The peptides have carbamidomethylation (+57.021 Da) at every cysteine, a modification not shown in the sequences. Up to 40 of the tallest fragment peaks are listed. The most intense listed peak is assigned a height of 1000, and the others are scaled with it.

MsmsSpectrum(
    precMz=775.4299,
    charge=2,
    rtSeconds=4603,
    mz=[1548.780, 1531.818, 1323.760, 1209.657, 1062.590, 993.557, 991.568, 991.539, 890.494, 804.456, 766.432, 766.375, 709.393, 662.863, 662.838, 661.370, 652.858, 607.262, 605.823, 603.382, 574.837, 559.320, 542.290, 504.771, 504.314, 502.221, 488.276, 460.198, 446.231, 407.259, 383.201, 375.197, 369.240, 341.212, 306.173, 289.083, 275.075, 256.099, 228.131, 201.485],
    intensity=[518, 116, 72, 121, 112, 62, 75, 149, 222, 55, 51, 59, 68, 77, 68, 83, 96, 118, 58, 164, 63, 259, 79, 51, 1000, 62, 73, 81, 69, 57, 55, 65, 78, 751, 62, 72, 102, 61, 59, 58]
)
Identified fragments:
  407.259 y3 +FIK
  504.314 y4 +P
  603.382 y5 +V
  890.494 y8 +SEA
  991.539 y9 +T
  1062.590 y10 +A
  1209.657 y11 +F
  228.131 b2 +NI
  341.212 b3 +L
  488.276 b4 +F
  559.320 b5 +A
  652.858 y12-H2O 2+
  709.393 y13-H2O 2+
  542.290 b5-NH3
  766.432 precursor-H2O 2+
Proposed sequence: NILFATSEAVPFIK
Confidence: 0.99
Modifications: none
Chemical formula: C74H116N16O20
Precursor error: -6.4 ppm
Matched intensity: 59%
Backbone bonds with an ion: 8 of 13
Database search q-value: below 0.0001
Stretches of unproven order: N1-I2, S7-A9, F12-K14

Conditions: The proteins were cleaved with trypsin.